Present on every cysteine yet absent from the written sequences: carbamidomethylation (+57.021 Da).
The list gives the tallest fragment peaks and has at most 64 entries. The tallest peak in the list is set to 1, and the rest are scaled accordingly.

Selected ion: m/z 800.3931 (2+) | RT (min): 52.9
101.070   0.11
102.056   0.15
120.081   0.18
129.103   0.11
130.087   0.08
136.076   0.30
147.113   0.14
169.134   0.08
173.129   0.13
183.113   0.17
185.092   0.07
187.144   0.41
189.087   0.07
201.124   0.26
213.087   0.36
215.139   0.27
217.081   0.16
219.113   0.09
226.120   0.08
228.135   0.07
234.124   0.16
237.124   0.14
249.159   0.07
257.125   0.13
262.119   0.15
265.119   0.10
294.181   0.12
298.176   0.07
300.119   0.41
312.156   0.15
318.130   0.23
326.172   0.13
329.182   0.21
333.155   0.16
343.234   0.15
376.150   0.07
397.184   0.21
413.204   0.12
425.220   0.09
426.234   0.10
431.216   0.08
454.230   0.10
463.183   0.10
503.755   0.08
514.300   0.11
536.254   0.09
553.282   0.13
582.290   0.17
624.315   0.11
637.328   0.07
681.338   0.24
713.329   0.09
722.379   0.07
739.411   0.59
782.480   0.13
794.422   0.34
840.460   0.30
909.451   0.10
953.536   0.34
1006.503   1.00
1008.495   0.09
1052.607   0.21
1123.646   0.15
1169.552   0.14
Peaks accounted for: 147.113 -> y1 | 294.181 -> y2 | 425.220 -> y3 | 553.282 -> y4 | 624.315 -> y5 | 681.338 -> y6 | 794.422 -> y7 | 909.451 -> y8 | 1006.503 -> y9 | 503.755 -> y9++ | 1169.552 -> y10 | 201.124 -> b2 | 431.216 -> b4 | 129.103 -> y1-H2O | 130.087 -> y1-NH3 | 536.254 -> y4-NH3 | 183.113 -> b2-H2O | 312.156 -> b3-H2O | 413.204 -> b4-H2O | 173.129 -> a2 | 257.125 -> GAQ internal | 300.119 -> SET-H2O internal | 318.130 -> SET internal | 326.172 -> PDI internal | 376.150 -> YPD internal | 454.230 -> PDIGA internal | 582.290 -> PDIGAQ internal | 101.070 -> imm. Q | 102.056 -> imm. E | 120.081 -> imm. F | 136.076 -> imm. Y
Peptide matches:
  ISETYPDIGAQMFK (99%)
Modifications: none; Elemental formula: C72H110N16O23S; Calculated monoisotopic mass: 1598.7650 Da; Mass error: +4.1 ppm; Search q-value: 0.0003; Source protein: AMP-binding protein (TPE_0470, S6A2U2); Position in protein: 15-28; Precursor neutral mass: 1598.772 Da; Order taken from the database: I1-S2, E3-T4
Probable second peptide in the scan: TLNFAVLTPQGNPVK, charge 2, m/z 799.95; its peaks: 215.139 -> b2 | 329.182 -> b3 | 343.234 -> y3 | 514.300 -> y5 | 739.411 -> y7 | 840.460 -> y8 | 953.536 -> y9 | 1052.607 -> y10 | 1123.646 -> y11

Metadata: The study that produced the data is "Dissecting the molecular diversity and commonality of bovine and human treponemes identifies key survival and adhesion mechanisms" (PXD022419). Experimental condition: organism: Treponema pedis; material: cell pellet. The peptides result from digestion with trypsin. The instrument was Q Exactive.